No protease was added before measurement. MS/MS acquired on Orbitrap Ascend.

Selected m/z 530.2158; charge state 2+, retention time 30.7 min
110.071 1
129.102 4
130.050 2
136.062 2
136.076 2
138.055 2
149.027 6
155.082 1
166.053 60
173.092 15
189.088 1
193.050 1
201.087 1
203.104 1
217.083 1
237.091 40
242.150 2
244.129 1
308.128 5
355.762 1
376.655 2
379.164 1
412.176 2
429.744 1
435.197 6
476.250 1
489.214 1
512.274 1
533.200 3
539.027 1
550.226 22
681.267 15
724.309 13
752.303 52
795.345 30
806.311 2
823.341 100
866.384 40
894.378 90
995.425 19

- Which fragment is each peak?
  - 166.053: y1
- 237.091: y2
- 308.128: y3
- 379.164: y4
- 435.197: b3
- 550.226: b4
- 681.267: b5
- 752.303: b6
- 376.655: b6²⁺
- 823.341: b7
- 412.176: b7²⁺
- 894.378: b8
- 173.092: y2-CH4SO
- 244.129: y3-CH4SO
- 533.200: b4-NH3
- 806.311: b7-NH3
- 724.309: a6
- 795.345: a7
- 866.384: a8
- 136.076: imm Y

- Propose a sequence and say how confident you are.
  * RYDDMAAAM(+15.99) (0.99)

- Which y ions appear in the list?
  y1, y2, y3 and y4.

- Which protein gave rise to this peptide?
  14-3-3 protein gamma (YWHAG, P61981), residues 19 to 27; the same sequence is also encoded elsewhere (other genes: 1).

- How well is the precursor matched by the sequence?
  Error +0.9 ppm vs. calculated m/z 530.2153.

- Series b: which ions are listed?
  b3, b4, b5, b6, b7 and b8.